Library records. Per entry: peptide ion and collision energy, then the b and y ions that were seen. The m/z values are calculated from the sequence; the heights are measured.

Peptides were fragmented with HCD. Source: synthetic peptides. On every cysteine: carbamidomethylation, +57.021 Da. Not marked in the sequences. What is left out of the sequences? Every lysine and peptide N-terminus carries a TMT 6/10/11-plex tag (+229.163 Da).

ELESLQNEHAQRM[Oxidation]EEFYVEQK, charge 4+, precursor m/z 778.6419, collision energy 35
252.671/2 = y2++, 359.213/20 = b1, 376.276/76 = y1, 472.297/17 = b2
504.334/65 = y2, 555.623/6 = b12+++, 601.339/44 = b3, 633.377/100 = y3
647.649/7 = b14+++, 655.333/16 = b9++, 688.371/69 = b4, 690.664/32 = b15+++
690.852/5 = b10++, 732.445/56 = y4, 739.686/16 = b16+++, 754.881/8 = b11++
794.041/5 = b17+++, 801.456/36 = b5, 832.931/3 = b12++, 866.432/4 = y11++
895.509/22 = y5, 901.951/6 = y12++, 929.514/26 = b6, 970.970/6 = b14++
1035.002/3 = y14++, 1035.492/14 = b15++, 1042.577/8 = y6, 1043.557/16 = b7
1109.026/10 = b16++, 1171.620/4 = y7, 1172.600/25 = b8, 1190.557/6 = b17++
1309.659/3 = b9

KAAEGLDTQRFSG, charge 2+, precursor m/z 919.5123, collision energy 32
310.140/2 = y3, 466.241/5 = y4, 514.829/2 = b6++, 572.342/13 = b7++
587.428/30 = b1, 594.299/5 = y5, 622.866/4 = b8++, 658.465/9 = b2
686.895/10 = b9++, 695.347/100 = y6, 729.502/8 = b3, 764.946/28 = b10++
810.374/5 = y7, 838.480/7 = b11++, 858.545/25 = b4, 881.996/9 = b12++
915.566/4 = b5, 980.480/24 = y9, 1028.651/5 = b6, 1109.522/4 = y10
1143.677/58 = b7, 1180.559/7 = y11, 1244.725/2 = b8, 1251.596/16 = y12
1372.784/2 = b9

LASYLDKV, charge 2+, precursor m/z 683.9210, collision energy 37
343.254/66 = b1, 414.291/37 = b2, 475.344/100 = y2, 501.323/25 = b3
590.371/18 = y3, 625.381/2 = b7++, 664.387/18 = b4, 703.455/14 = y4
777.471/8 = b5, 866.518/6 = y5, 892.498/25 = b6, 953.551/9 = y6
1024.588/13 = y7

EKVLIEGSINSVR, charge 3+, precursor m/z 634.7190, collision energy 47
175.119/100 = y1, 274.187/12 = y2, 358.739/57 = b2++, 359.213/32 = b1
361.219/13 = y3, 408.273/76 = b3++, 464.815/86 = b4++, 475.262/13 = y4
521.357/28 = b5++, 585.879/29 = b6++, 588.346/6 = y5, 614.389/44 = b7++
657.905/37 = b8++, 675.378/5 = y6, 716.471/11 = b2, 732.400/52 = y7
772.472/11 = y12++, 815.539/9 = b3, 861.442/27 = y8, 928.623/7 = b4
974.527/16 = y9, 1087.611/15 = y10, 1186.679/7 = y11

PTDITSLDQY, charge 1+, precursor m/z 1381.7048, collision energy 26
428.271/6 = b2, 543.298/40 = b3, 656.382/26 = b4, 757.429/25 = b5
844.461/22 = b6, 957.545/35 = b7, 1072.572/100 = b8, 1200.631/45 = b9

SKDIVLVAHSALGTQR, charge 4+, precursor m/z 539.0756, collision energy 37
175.119/11 = y1, 303.178/1 = y2, 395.247/25 = b3++, 404.225/2 = y3
435.233/10 = y8++, 451.789/21 = b4++, 461.247/18 = y4, 470.752/2 = y9++
474.634/6 = b9+++, 501.323/58 = b5++, 503.645/13 = b10+++, 520.286/1 = y10++
527.324/5 = b11+++, 557.865/100 = b6++, 574.331/20 = y5, 584.026/1 = b13+++
607.400/66 = b7++, 642.918/56 = b8++, 645.368/28 = y6, 660.395/3 = b15+++
732.400/59 = y7, 789.487/1 = b3, 869.459/10 = y8, 940.496/6 = y9
1001.640/2 = b5, 1039.564/1 = y10, 1114.724/2 = b6

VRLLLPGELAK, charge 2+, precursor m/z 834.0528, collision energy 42
329.239/39 = b1, 376.276/93 = y1, 447.313/49 = y2, 485.340/45 = b2
489.837/3 = b7++, 560.397/35 = y3, 598.424/14 = b3, 610.900/3 = b9++
646.419/3 = b10++, 669.937/7 = y10++, 711.508/22 = b4, 746.461/12 = y5
824.592/23 = b5, 843.514/100 = y6, 956.598/18 = y7, 978.666/5 = b7
1069.682/5 = y8, 1107.709/27 = b8, 1182.766/8 = y9, 1220.793/7 = b9
1291.830/5 = b10, 1338.867/3 = y10

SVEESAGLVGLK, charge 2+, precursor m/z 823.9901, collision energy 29
317.202/20 = b1, 376.276/70 = y1, 416.271/27 = b2, 489.360/18 = y2
545.313/39 = b3, 546.381/100 = y3, 645.450/38 = y4, 674.356/37 = b4
761.388/23 = b5, 832.425/42 = b6, 886.592/18 = y7, 889.446/25 = b7
973.624/41 = y8, 1002.531/52 = b8, 1101.599/72 = b9, 1158.620/19 = b10
1231.710/23 = y10, 1271.704/32 = b11, 1330.778/18 = y11